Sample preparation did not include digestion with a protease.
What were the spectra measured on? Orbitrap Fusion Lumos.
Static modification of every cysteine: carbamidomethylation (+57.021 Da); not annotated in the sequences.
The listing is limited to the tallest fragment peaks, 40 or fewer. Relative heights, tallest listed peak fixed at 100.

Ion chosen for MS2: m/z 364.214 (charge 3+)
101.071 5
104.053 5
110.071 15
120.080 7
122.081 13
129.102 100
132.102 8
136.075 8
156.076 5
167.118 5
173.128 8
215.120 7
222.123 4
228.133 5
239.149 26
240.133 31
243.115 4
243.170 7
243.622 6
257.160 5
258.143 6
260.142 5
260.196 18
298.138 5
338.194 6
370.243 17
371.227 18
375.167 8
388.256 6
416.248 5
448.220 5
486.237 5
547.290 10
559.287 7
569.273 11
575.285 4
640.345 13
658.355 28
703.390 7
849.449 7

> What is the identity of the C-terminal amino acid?
Leucine or isoleucine (L/I).

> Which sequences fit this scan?
KMKDTVQKL
Conf.: 0.99

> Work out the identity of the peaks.
* 101.071 = imm Q
* 104.053 = imm M
* 132.102 = y1+
* 243.115 = b2-NH3+
* 243.170 = y2-NH3+
* 243.622 = b4-NH3++
* 260.142 = b2+
* 260.196 = y2+
* 370.243 = y3-H2O+
* 371.227 = y3-NH3+
* 375.167 = internal MKD
* 388.256 = y3+
* 416.248 = y7++
* 486.237 = b4-NH3+
* 703.390 = b6+